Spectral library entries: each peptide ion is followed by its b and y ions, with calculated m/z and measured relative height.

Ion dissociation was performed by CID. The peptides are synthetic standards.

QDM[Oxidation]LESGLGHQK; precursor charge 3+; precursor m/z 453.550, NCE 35
mass: 138.09; rel: 1; assignment: y(2)++
mass: 147.11; rel: 20; assignment: y(1)
mass: 235.13; rel: 93; assignment: y(4)++
mass: 244.09; rel: 19; assignment: b(2)
mass: 275.17; rel: 148; assignment: y(2)
mass: 291.67; rel: 100; assignment: y(5)++
mass: 320.18; rel: 160; assignment: y(6)++
mass: 363.70; rel: 999; assignment: y(7)++
mass: 391.13; rel: 20; assignment: b(3)
mass: 412.23; rel: 69; assignment: y(3)
mass: 428.22; rel: 809; assignment: y(8)++
mass: 469.25; rel: 422; assignment: y(4)
mass: 484.76; rel: 734; assignment: y(9)++
mass: 504.21; rel: 41; assignment: b(4)
mass: 542.74; rel: 86; assignment: b(10)++
mass: 558.28; rel: 216; assignment: y(10)++
mass: 582.34; rel: 74; assignment: y(5)
mass: 606.77; rel: 129; assignment: b(11)++
mass: 615.79; rel: 250; assignment: y(11)++
mass: 633.25; rel: 62; assignment: b(5)
mass: 639.36; rel: 120; assignment: y(6)
mass: 720.29; rel: 8; assignment: b(6)
mass: 726.39; rel: 141; assignment: y(7)
mass: 777.31; rel: 66; assignment: b(7)
mass: 855.43; rel: 8; assignment: y(8)
mass: 890.39; rel: 3; assignment: b(8)
mass: 947.41; rel: 3; assignment: b(9)
mass: 968.52; rel: 2; assignment: y(9)
mass: 1084.47; rel: 1; assignment: b(10)

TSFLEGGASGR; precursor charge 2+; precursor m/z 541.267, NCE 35
mass: 175.12; rel: 9; assignment: y(1)
mass: 189.09; rel: 45; assignment: b(2)
mass: 224.12; rel: 1; assignment: y(5)++
mass: 232.14; rel: 52; assignment: y(2)
mass: 317.15; rel: 7; assignment: y(7)++
mass: 319.17; rel: 172; assignment: y(3)
mass: 336.16; rel: 181; assignment: b(3)
mass: 373.69; rel: 5; assignment: y(8)++
mass: 390.21; rel: 116; assignment: y(4)
mass: 447.23; rel: 756; assignment: y(9)++
mass: 447.23; rel: 756; assignment: y(5)
mass: 449.24; rel: 209; assignment: b(4)
mass: 490.74; rel: 29; assignment: y(10)++
mass: 504.25; rel: 999; assignment: y(6)
mass: 578.28; rel: 271; assignment: b(5)
mass: 633.30; rel: 849; assignment: y(7)
mass: 635.30; rel: 72; assignment: b(6)
mass: 692.33; rel: 27; assignment: b(7)
mass: 746.38; rel: 439; assignment: y(8)
mass: 763.36; rel: 82; assignment: b(8)
mass: 850.39; rel: 48; assignment: b(9)
mass: 893.45; rel: 252; assignment: y(9)
mass: 907.42; rel: 10; assignment: b(10)
mass: 980.48; rel: 7; assignment: y(10)

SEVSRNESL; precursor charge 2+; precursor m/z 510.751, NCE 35
mass: 217.08; rel: 755; assignment: b(2)
mass: 219.13; rel: 308; assignment: y(2)
mass: 280.15; rel: 3; assignment: b(5)++
mass: 316.15; rel: 261; assignment: b(3)
mass: 337.17; rel: 30; assignment: b(6)++
mass: 348.18; rel: 20; assignment: y(3)
mass: 353.18; rel: 1; assignment: y(6)++
mass: 401.69; rel: 55; assignment: b(7)++
mass: 402.71; rel: 594; assignment: y(7)++
mass: 403.18; rel: 594; assignment: b(4)
mass: 445.20; rel: 895; assignment: b(8)++
mass: 462.22; rel: 70; assignment: y(4)
mass: 467.24; rel: 16; assignment: y(8)++
mass: 559.28; rel: 140; assignment: b(5)
mass: 618.32; rel: 123; assignment: y(5)
mass: 673.33; rel: 170; assignment: b(6)
mass: 705.35; rel: 828; assignment: y(6)
mass: 802.37; rel: 585; assignment: b(7)
mass: 804.42; rel: 999; assignment: y(7)
mass: 889.40; rel: 290; assignment: b(8)
mass: 933.46; rel: 3; assignment: y(8)

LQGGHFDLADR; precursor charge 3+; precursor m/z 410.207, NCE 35
mass: 175.12; rel: 167; assignment: y(1)
mass: 181.10; rel: 9; assignment: y(3)++
mass: 237.64; rel: 18; assignment: y(4)++
mass: 242.15; rel: 999; assignment: b(2)
mass: 247.13; rel: 61; assignment: b(5)++
mass: 290.15; rel: 58; assignment: y(2)
mass: 295.15; rel: 3; assignment: y(5)++
mass: 299.17; rel: 34; assignment: b(3)
mass: 356.19; rel: 9; assignment: b(4)
mass: 361.18; rel: 230; assignment: y(3)
mass: 368.68; rel: 212; assignment: y(6)++
mass: 378.18; rel: 147; assignment: b(7)++
mass: 434.72; rel: 18; assignment: b(8)++
mass: 437.21; rel: 220; assignment: y(7)++
mass: 465.73; rel: 118; assignment: y(8)++
mass: 470.24; rel: 174; assignment: b(9)++
mass: 474.27; rel: 288; assignment: y(4)
mass: 527.75; rel: 215; assignment: b(10)++
mass: 558.27; rel: 786; assignment: y(10)++
mass: 589.29; rel: 250; assignment: y(5)
mass: 640.32; rel: 4; assignment: b(6)
mass: 736.36; rel: 159; assignment: y(6)
mass: 755.35; rel: 24; assignment: b(7)
mass: 868.43; rel: 3; assignment: b(8)
mass: 873.42; rel: 2; assignment: y(7)
mass: 930.44; rel: 1; assignment: y(8)
mass: 939.47; rel: 1; assignment: b(9)
mass: 987.46; rel: 1; assignment: y(9)

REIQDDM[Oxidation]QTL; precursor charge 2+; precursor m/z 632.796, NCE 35
mass: 233.15; rel: 66; assignment: y(2)
mass: 286.15; rel: 29; assignment: b(2)
mass: 361.21; rel: 27; assignment: y(3)
mass: 379.18; rel: 2; assignment: b(6)++
mass: 399.24; rel: 79; assignment: b(3)
mass: 452.70; rel: 13; assignment: b(7)++
mass: 508.24; rel: 42; assignment: y(4)
mass: 516.72; rel: 44; assignment: b(8)++
mass: 527.29; rel: 142; assignment: b(4)
mass: 567.25; rel: 999; assignment: b(9)++
mass: 642.32; rel: 35; assignment: b(5)
mass: 738.30; rel: 58; assignment: y(6)
mass: 757.35; rel: 52; assignment: b(6)
mass: 866.36; rel: 68; assignment: y(7)
mass: 904.38; rel: 64; assignment: b(7)
mass: 979.44; rel: 22; assignment: y(8)
mass: 1032.44; rel: 174; assignment: b(8)
mass: 1108.48; rel: 3; assignment: y(9)
mass: 1133.49; rel: 27; assignment: b(9)

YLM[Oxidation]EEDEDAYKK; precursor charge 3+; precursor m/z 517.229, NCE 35
mass: 147.11; rel: 2; assignment: y(1)
mass: 255.16; rel: 15; assignment: y(4)++
mass: 275.21; rel: 7; assignment: y(2)
mass: 277.15; rel: 73; assignment: b(2)
mass: 312.67; rel: 22; assignment: y(5)++
mass: 377.19; rel: 46; assignment: y(6)++
mass: 424.19; rel: 27; assignment: b(3)
mass: 434.71; rel: 32; assignment: y(7)++
mass: 438.27; rel: 20; assignment: y(3)
mass: 499.23; rel: 27; assignment: y(8)++
mass: 509.31; rel: 26; assignment: y(4)
mass: 553.23; rel: 9; assignment: b(4)
mass: 563.75; rel: 99; assignment: y(9)++
mass: 624.34; rel: 29; assignment: y(5)
mass: 637.27; rel: 999; assignment: y(10)++
mass: 682.28; rel: 12; assignment: b(5)
mass: 693.81; rel: 143; assignment: y(11)++
mass: 702.29; rel: 1; assignment: b(11)++
mass: 753.38; rel: 18; assignment: y(6)
mass: 797.30; rel: 27; assignment: b(6)
mass: 868.40; rel: 10; assignment: y(7)
mass: 926.34; rel: 3; assignment: b(7)
mass: 997.45; rel: 8; assignment: y(8)
mass: 1041.37; rel: 5; assignment: b(8)
mass: 1112.41; rel: 2; assignment: b(9)
mass: 1126.49; rel: 3; assignment: y(9)
mass: 1275.47; rel: 3; assignment: b(10)

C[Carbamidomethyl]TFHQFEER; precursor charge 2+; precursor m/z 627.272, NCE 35
mass: 175.12; rel: 8; assignment: y(1)
mass: 262.09; rel: 156; assignment: b(2)
mass: 304.16; rel: 979; assignment: y(2)
mass: 409.15; rel: 171; assignment: b(3)
mass: 411.17; rel: 8; assignment: b(6)++
mass: 423.20; rel: 273; assignment: y(6)++
mass: 433.20; rel: 180; assignment: y(3)
mass: 496.73; rel: 451; assignment: y(7)++
mass: 540.22; rel: 67; assignment: b(8)++
mass: 546.21; rel: 446; assignment: b(4)
mass: 547.26; rel: 375; assignment: y(8)++
mass: 580.27; rel: 617; assignment: y(4)
mass: 674.27; rel: 319; assignment: b(5)
mass: 708.33; rel: 979; assignment: y(5)
mass: 821.34; rel: 160; assignment: b(6)
mass: 845.39; rel: 999; assignment: y(6)
mass: 950.38; rel: 850; assignment: b(7)
mass: 992.46; rel: 531; assignment: y(7)
mass: 1079.43; rel: 206; assignment: b(8)
mass: 1093.51; rel: 2; assignment: y(8)

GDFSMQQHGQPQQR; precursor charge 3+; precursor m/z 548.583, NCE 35
mass: 173.06; rel: 17; assignment: b(2)
mass: 175.12; rel: 7; assignment: y(1)
mass: 216.12; rel: 1; assignment: y(3)++
mass: 264.65; rel: 63; assignment: y(4)++
mass: 303.18; rel: 11; assignment: y(2)
mass: 320.12; rel: 74; assignment: b(3)
mass: 357.19; rel: 7; assignment: y(6)++
mass: 407.16; rel: 59; assignment: b(4)
mass: 425.72; rel: 138; assignment: y(7)++
mass: 431.24; rel: 13; assignment: y(3)
mass: 466.19; rel: 10; assignment: b(8)++
mass: 489.75; rel: 143; assignment: y(8)++
mass: 494.70; rel: 23; assignment: b(9)++
mass: 528.29; rel: 381; assignment: y(4)
mass: 538.20; rel: 78; assignment: b(5)
mass: 553.78; rel: 25; assignment: y(9)++
mass: 558.73; rel: 99; assignment: b(10)++
mass: 607.26; rel: 4; assignment: b(11)++
mass: 619.30; rel: 737; assignment: y(10)++
mass: 656.35; rel: 13; assignment: y(5)
mass: 662.81; rel: 999; assignment: y(11)++
mass: 666.26; rel: 45; assignment: b(6)
mass: 671.29; rel: 6; assignment: b(12)++
mass: 713.37; rel: 43; assignment: y(6)
mass: 735.31; rel: 10; assignment: b(13)++
mass: 736.35; rel: 364; assignment: y(12)++
mass: 794.31; rel: 24; assignment: b(7)
mass: 850.43; rel: 23; assignment: y(7)
mass: 931.37; rel: 5; assignment: b(8)
mass: 978.49; rel: 1; assignment: y(8)
mass: 988.39; rel: 2; assignment: b(9)
mass: 1116.45; rel: 18; assignment: b(10)

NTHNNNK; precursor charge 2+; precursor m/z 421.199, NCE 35
mass: 147.11; rel: 47; assignment: y(1)
mass: 216.10; rel: 120; assignment: b(2)
mass: 234.10; rel: 4; assignment: b(4)++
mass: 245.12; rel: 2; assignment: y(4)++
mass: 261.16; rel: 61; assignment: y(2)
mass: 291.12; rel: 49; assignment: b(5)++
mass: 313.65; rel: 999; assignment: y(5)++
mass: 348.15; rel: 16; assignment: b(6)++
mass: 353.16; rel: 62; assignment: b(3)
mass: 364.18; rel: 391; assignment: y(6)++
mass: 375.20; rel: 61; assignment: y(3)
mass: 467.20; rel: 37; assignment: b(4)
mass: 489.24; rel: 306; assignment: y(4)
mass: 581.24; rel: 134; assignment: b(5)
mass: 626.30; rel: 558; assignment: y(5)
mass: 695.29; rel: 83; assignment: b(6)
mass: 727.35; rel: 17; assignment: y(6)